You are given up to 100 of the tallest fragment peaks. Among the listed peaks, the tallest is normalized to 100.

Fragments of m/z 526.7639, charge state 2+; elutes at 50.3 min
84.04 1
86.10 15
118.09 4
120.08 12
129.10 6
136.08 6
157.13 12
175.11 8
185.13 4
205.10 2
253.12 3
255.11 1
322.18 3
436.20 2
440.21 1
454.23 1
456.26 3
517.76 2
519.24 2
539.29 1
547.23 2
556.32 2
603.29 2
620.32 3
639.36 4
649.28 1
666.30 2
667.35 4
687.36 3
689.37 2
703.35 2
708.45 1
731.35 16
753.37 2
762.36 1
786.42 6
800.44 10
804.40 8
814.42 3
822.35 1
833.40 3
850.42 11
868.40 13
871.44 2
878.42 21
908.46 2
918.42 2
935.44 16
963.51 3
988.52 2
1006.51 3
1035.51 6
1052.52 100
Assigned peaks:
118.09  y1 +V
175.11  y2 +G
322.18  y3 +F
753.37  y6 +RM[+15.9949]Q
868.40  y7 +D
185.13  b2 +AL
456.26  b4 +DR
603.29  b5 +M[+15.9949]
731.35  b6 +Q
878.42  b7 +F
935.44  b8 +G
689.37  y6-CH4SO
804.40  y7-CH4SO
539.29  b5-CH4SO
667.35  b6-CH4SO
814.42  b7-CH4SO
871.44  b8-CH4SO
918.42  b8-NH3
157.13  a2
703.35  a6
850.42  a7
517.76  precursor-H2O++
1052.52  precursor
547.23  int DRM[+15.9949]Q
84.04  imm. Q-NH3
86.10  imm. L/I
120.08  imm. F
Top hit: ALDRM[+15.9949]QFGV
ID confidence: secure, 99%
Chemical formula: C45H73N13O14S | Calculated monoisotopic mass: 1051.5121 Da | Protein's organism: Homo sapiens | Observed mass: 1051.513 Da

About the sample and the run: Sample from Homo sapiens. Sample conditions: run type: fraction series; strain: SK-N-MC expressing HLA-A*02:01; material: cells; health: Ewing sarcoma; treatment: untreated; extract: HLA class I peptides (bb7.2 immunoprecipitation); fraction: 2. Keep in mind that nobody digested this sample with a protease before measuring it. The mass spectrometer used for acquisition was Orbitrap Fusion.